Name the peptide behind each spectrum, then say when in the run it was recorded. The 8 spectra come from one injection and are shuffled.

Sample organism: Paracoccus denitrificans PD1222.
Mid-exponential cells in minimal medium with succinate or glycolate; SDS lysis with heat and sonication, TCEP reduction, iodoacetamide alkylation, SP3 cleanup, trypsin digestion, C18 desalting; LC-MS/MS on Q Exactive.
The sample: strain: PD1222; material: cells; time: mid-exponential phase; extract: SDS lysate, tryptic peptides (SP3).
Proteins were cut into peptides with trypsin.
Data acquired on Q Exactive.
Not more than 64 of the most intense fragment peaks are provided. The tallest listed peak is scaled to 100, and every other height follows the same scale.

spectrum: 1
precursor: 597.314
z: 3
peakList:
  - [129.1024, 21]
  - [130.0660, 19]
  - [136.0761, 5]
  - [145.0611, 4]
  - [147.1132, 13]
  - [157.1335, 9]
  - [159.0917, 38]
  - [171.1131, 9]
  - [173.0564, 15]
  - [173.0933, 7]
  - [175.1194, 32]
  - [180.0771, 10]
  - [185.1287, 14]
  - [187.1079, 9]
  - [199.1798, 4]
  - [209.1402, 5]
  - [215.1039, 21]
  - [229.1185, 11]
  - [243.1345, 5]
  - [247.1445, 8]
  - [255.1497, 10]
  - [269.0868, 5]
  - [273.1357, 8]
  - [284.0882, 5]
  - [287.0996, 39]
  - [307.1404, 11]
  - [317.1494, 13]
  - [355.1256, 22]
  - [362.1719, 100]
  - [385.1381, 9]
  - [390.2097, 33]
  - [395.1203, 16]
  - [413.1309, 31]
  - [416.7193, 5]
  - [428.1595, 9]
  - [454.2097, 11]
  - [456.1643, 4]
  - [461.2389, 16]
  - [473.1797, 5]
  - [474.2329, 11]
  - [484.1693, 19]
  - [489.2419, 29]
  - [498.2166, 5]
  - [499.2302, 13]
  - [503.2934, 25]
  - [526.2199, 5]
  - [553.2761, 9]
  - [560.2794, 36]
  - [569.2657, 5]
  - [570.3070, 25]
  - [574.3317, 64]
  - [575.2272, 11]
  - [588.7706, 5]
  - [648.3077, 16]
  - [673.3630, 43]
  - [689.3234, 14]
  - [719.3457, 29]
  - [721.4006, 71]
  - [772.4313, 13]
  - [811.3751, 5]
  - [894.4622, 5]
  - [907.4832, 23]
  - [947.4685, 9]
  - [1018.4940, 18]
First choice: HPEVNAALDAVLAGQER
Estimated confidence: 0.99
Interpreted peaks:
673.3630 y6
560.2794 y5
175.1194 y1
719.3457 b7
489.2419 y4
1018.4940 b10
648.3077 b6
772.4313 y7
474.2329 b9^2+
416.7193 b8^2+
Probably co-isolated: DGNWFALSQR/2 at m/z 597.29, with b2 173.0564, b3 287.0996, y3 390.2097, b4 473.1797, y4 503.2934, y5 574.3317, y6 721.4006, y7 907.4832
tR = 71.2 min

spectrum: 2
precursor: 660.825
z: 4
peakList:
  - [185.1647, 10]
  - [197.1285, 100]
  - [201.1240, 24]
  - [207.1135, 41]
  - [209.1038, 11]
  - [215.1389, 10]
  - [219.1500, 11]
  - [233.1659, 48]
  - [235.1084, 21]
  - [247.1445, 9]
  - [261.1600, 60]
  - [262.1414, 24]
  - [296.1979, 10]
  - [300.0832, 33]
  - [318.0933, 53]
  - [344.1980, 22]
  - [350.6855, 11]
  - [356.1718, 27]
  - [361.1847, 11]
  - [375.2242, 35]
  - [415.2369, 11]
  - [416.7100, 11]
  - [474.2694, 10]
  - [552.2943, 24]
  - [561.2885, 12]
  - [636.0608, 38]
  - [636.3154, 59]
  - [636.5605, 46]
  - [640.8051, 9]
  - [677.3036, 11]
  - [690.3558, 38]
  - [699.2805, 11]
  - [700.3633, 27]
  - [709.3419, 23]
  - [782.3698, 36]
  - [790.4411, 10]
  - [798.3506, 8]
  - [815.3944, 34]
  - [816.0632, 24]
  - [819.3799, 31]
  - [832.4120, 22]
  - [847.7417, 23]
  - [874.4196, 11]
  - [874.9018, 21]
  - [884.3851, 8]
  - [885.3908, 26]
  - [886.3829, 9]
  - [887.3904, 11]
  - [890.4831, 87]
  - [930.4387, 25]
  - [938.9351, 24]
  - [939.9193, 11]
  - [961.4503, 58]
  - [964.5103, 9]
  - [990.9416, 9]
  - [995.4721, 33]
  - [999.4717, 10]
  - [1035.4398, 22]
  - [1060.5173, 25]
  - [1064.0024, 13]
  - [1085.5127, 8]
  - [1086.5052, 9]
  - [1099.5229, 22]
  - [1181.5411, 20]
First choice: VPVFAHLEGIC[Carbamidomethyl]HVYADRDADLDK
Estimated confidence: 0.99
Interpreted peaks:
197.1285 b2
636.3154 y22^4+ isotope
636.5605 y22^4+ 2nd isotope
636.0608 y22^4+
782.3698 y20^3+
375.2242 y3
815.3944 y21^3+
995.4721 y17^2+
356.1718 internal FAH
262.1414 y2
552.2943 internal PVFAH
938.9351 y16^2+
847.7417 y22^3+
709.3419 y12^2+
344.1980 internal PVF
832.4120 y7
1099.5229 y19^2+
1181.5411 y10
1064.0024 y18^2+
561.2885 y5
874.4196 y15^2+
416.7100 y7^2+
415.2369 internal PVFA
296.1979 b3
640.8051 y11^2+
tR = 72.3 min

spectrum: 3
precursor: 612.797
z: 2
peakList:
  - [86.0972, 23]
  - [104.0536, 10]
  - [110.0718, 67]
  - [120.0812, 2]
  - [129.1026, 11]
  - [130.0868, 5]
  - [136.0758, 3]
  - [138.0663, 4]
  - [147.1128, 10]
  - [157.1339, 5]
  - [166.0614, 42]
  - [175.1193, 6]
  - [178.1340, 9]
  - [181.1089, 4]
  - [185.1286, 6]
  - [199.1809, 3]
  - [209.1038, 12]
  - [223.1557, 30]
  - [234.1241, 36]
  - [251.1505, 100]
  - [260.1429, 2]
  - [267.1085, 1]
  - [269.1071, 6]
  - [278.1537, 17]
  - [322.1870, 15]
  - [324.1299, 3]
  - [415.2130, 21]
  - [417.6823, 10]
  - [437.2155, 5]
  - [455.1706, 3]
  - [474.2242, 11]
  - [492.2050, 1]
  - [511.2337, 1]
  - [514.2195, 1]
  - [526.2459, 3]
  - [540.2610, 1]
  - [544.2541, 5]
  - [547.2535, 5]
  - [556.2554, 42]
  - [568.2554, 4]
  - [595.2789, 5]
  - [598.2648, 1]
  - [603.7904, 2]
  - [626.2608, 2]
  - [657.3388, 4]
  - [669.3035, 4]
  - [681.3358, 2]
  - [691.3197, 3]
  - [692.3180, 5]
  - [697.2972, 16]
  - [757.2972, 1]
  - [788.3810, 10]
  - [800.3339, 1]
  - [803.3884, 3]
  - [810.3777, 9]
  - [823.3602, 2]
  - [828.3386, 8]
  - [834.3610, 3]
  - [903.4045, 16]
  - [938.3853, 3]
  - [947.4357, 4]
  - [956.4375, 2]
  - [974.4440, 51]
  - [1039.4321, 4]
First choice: LHADMLEHMK
Estimated confidence: 0.99
Interpreted peaks:
251.1505 b2
110.0718 immonium H
974.4440 y8
556.2554 y9^2+
223.1557 a2
86.0972 immonium L/I
415.2130 y3
278.1537 y2
903.4045 y7
322.1870 b3
209.1038 internal HA
474.2242 b8^2+
129.1026 y1-H2O
147.1128 y1
788.3810 y6
104.0536 immonium M
810.3777 b7
269.1071 internal HM
544.2541 y4
130.0868 y1-NH3
437.2155 b4
547.2535 y9-H2O^2+
947.4357 b8
657.3388 y5
568.2554 b5
181.1089 internal HA-CO
324.1299 internal HAD
526.2459 y4-H2O
455.1706 internal HADM
603.7904 precursor-H2O^2+
681.3358 b6
260.1429 y2-H2O
956.4375 y8-H2O
267.1085 internal EH
540.2610 a5
511.2337 internal MLEH
tR = 32.1 min

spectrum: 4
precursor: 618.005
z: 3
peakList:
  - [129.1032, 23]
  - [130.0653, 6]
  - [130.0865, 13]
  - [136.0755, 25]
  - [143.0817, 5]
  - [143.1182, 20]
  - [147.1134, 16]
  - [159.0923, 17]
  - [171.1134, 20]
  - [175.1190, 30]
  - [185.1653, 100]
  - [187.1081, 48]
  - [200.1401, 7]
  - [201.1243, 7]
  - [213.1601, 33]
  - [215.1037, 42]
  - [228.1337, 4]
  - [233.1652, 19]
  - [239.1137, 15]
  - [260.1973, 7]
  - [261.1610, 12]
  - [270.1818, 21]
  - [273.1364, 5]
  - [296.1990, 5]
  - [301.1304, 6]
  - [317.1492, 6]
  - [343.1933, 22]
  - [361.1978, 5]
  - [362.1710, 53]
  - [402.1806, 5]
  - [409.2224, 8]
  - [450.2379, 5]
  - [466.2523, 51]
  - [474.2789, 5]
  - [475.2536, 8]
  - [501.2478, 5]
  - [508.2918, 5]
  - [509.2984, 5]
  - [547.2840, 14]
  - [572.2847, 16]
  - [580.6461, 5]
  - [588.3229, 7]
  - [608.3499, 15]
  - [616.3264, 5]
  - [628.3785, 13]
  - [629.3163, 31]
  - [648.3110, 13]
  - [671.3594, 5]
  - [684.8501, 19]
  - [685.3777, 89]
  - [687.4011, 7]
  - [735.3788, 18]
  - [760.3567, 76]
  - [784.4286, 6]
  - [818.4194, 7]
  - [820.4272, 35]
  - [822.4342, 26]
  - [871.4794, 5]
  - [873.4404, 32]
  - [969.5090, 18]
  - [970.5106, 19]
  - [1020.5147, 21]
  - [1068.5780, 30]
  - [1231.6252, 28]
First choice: LVGLTHYVFHPNLWR
Estimated confidence: 0.99
Interpreted peaks:
185.1653 a2
685.3777 y5
820.4272 y13^2+
213.1601 b2
175.1190 y1
1068.5780 y8
1231.6252 y9
822.4342 y6
136.0755 immonium Y
343.1933 y5^2+
270.1818 b3
143.1182 internal GL-CO
171.1134 internal GL
970.5106 y7 isotope
684.8501 y10^2+
969.5090 y7
735.3788 y11^2+
159.0923 immonium W
239.1137 internal TH
547.2840 y13^3+
409.2224 internal GLTH
200.1401 internal NL-CO
588.3229 y4
301.1304 internal HY
784.4286 b7
474.2789 y3
616.3264 y9^2+
501.2478 internal THYV
273.1364 internal HY-CO
361.1978 y2
228.1337 internal NL
tR = 85.1 min

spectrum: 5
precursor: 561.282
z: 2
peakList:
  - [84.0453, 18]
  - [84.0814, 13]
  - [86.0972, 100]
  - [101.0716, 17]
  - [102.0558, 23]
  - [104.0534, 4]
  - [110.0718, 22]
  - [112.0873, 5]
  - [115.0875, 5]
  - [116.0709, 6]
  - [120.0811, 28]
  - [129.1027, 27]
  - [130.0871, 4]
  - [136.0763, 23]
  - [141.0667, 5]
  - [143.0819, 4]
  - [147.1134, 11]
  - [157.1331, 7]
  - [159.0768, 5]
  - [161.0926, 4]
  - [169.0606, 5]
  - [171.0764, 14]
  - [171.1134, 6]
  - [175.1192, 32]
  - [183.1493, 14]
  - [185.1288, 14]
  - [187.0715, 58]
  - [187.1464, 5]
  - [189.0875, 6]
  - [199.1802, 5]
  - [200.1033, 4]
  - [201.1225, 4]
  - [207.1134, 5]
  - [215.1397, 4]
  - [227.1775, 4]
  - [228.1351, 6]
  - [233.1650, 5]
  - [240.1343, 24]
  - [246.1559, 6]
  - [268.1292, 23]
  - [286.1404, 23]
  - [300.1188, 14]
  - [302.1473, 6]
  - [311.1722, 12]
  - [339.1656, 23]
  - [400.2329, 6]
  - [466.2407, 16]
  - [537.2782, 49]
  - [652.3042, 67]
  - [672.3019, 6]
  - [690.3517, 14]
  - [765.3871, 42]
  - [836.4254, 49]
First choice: EGVALDAGAYR
Estimated confidence: 0.99
Interpreted peaks:
86.0972 immonium L/I
652.3042 y6
187.0715 b2
537.2782 y5
836.4254 y8
765.3871 y7
175.1192 y1
286.1404 b3
102.0558 a1
339.1656 b4-H2O
136.0763 immonium Y
268.1292 b3-H2O
84.0453 immonium E-H2O
466.2407 y4
185.1288 internal AL
157.1331 internal AL-CO
228.1351 internal GVA
171.1134 internal VA
159.0768 a2
169.0606 b2-H2O
112.0873 immonium R-NH3
200.1033 internal AGA
tR = 41.0 min

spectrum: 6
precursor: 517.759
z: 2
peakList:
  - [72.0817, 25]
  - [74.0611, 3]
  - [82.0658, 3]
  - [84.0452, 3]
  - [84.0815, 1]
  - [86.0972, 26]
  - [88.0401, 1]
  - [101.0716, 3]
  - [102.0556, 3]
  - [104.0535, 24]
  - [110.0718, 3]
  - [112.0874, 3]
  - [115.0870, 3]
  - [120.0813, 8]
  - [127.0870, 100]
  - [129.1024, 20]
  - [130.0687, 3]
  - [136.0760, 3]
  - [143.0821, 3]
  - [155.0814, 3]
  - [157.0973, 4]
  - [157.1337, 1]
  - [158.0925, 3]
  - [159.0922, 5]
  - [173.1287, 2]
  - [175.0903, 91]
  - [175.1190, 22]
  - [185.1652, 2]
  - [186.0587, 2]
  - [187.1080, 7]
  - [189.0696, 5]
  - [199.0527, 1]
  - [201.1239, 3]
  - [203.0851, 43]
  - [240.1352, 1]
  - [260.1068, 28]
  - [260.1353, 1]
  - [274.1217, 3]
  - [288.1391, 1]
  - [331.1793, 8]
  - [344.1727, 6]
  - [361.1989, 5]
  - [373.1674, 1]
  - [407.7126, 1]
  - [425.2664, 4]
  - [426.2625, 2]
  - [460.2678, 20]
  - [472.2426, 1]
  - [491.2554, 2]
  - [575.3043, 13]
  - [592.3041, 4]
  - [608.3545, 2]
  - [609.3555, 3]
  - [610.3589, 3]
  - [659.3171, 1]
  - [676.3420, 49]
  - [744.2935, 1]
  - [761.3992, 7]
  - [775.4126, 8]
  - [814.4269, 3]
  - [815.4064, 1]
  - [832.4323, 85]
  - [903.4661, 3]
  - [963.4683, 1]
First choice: AMGVTDVWR
Estimated confidence: 0.99
Interpreted peaks:
175.0903 a2
832.4323 y7
676.3420 y5
203.0851 b2
260.1068 b3
72.0817 immonium V
104.0535 immonium M
175.1190 y1
129.1024 internal GV-CO
460.2678 y3
775.4126 y6
344.1727 y2-NH3
159.0922 immonium W
361.1989 y2
189.0696 internal MG
157.0973 internal GV
201.1239 internal VT
814.4269 y7-H2O
158.0925 y1-NH3
74.0611 immonium T
112.0874 immonium R-NH3
173.1287 internal VT-CO
659.3171 y5-NH3
88.0401 immonium D
815.4064 y7-NH3
407.7126 y7-H2O^2+
963.4683 y8
288.1391 internal MGV
tR = 58.2 min

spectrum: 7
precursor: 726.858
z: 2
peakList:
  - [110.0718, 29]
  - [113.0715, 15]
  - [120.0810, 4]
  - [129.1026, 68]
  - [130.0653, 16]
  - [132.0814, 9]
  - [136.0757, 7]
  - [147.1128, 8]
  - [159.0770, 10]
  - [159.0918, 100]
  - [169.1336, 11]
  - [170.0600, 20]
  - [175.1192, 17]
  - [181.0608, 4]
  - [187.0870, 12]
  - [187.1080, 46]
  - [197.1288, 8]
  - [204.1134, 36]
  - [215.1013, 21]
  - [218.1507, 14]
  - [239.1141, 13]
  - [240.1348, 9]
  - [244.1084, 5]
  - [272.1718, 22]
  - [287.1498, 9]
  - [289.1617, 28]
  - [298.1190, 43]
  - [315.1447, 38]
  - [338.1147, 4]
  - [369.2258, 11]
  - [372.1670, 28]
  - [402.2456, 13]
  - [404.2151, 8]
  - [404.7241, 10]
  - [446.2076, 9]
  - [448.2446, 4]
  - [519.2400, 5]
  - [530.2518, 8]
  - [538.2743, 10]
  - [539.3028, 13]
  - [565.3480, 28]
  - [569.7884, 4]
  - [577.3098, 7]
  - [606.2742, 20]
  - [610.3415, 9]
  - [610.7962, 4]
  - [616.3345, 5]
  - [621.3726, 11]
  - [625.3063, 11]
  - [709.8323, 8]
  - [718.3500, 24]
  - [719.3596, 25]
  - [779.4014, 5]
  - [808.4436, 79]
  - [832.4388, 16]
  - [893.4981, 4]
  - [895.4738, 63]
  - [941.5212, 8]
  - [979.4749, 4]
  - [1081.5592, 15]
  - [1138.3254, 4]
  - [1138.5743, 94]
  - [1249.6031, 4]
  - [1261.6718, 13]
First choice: WQGWSPTAHLGGR
Estimated confidence: 0.99
Interpreted peaks:
159.0918 immonium W
1138.5743 y11
808.4436 y8
895.4738 y9
298.1190 b2-NH3
315.1447 b2
110.0718 immonium H
289.1617 y3
372.1670 b3
718.3500 precursor-NH3^2+
175.1192 y1
1081.5592 y10
402.2456 y4
539.3028 y5
625.3063 y12-NH3^2+
404.7241 y8^2+
610.3415 y6
287.1498 a2
577.3098 internal PTAHLG
244.1084 internal GW
569.7884 y11^2+
1249.6031 y12-NH3
448.2446 y9^2+
Probably co-isolated: DVTGTM[Oxidation]ILSDADAK/2 at m/z 726.85, with y1 147.1128, b2 215.1013, y2 218.1507, y4 404.2151, y5 519.2400, y6 606.2742, y7 719.3596, y8 832.4388, y9 979.4749
tR = 55.2 min

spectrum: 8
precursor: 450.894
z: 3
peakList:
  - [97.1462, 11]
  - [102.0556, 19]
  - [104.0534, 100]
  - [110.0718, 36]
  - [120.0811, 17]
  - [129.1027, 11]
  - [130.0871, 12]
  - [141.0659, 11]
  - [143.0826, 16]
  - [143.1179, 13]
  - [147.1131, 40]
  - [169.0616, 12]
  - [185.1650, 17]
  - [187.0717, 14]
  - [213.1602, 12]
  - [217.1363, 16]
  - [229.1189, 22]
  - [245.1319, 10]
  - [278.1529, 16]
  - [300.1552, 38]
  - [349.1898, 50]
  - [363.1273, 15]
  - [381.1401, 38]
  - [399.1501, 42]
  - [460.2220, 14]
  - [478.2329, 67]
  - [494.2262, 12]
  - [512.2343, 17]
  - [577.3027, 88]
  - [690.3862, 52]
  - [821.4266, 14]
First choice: EGETLMIVEAMK
Estimated confidence: 0.99
Interpreted peaks:
104.0534 immonium M
577.3027 y5
478.2329 y4
690.3862 y6
349.1898 y3
399.1501 b4-H2O
147.1131 y1
300.1552 internal VEA
229.1189 internal VE
102.0556 a1
185.1650 internal IV-CO
512.2343 b5-H2O
217.1363 internal LM-CO
278.1529 y2
187.0717 b2
460.2220 y4-H2O
821.4266 y7
130.0871 y1-NH3
213.1602 internal IV
169.0616 b2-H2O
129.1027 y1-H2O
245.1319 internal LM
tR = 83.6 min